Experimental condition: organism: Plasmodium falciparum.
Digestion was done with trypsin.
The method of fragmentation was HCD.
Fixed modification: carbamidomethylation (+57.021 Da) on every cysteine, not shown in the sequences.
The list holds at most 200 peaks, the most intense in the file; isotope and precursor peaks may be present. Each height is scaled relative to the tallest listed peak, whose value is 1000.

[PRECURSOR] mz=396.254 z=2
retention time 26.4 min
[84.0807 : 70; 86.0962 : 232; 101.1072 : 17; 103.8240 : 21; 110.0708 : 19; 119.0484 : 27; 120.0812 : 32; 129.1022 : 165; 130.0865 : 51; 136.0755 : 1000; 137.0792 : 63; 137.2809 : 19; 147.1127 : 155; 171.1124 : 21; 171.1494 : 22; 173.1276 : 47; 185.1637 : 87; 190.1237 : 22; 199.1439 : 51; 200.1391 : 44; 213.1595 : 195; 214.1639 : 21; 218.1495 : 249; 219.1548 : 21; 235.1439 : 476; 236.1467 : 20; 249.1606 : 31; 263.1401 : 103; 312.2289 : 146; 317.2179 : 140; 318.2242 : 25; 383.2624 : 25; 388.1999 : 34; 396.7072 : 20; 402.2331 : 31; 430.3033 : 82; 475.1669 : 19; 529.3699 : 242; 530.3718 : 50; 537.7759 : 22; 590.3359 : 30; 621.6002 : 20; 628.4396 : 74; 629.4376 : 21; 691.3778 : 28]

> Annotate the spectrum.
y1 at 147.1127, y2 at 218.1495, y3 at 317.2179, y4 at 430.3033, y5 at 529.3699, y6 at 628.4396, b2 at 263.1401, y1-H2O at 129.1022, y1-NH3 at 130.0865, y2-H2O at 200.1391, a2 at 235.1439, internal VA at 171.1124, internal VV-CO at 171.1494, internal VL-CO at 185.1637, internal VV at 199.1439, internal VL at 213.1595, internal VVL at 312.2289, internal VLVA at 383.2624, imm. K-NH3 at 84.0807, imm. L/I at 86.0962, imm. K at 101.1072, imm. Y at 136.0755, imm. Y 13C at 137.0792, internal VL 13C at 214.1639, y2 13C at 219.1548, a2 13C at 236.1467, y3 13C at 318.2242, y5 13C at 530.3718, y6 13C at 629.4376

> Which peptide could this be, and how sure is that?
YVVLVAK
ID confidence: 0.85
Alternatives: YVVIVAK, 0.15

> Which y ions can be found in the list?
y1, y2, y3, y4, y5 and y6.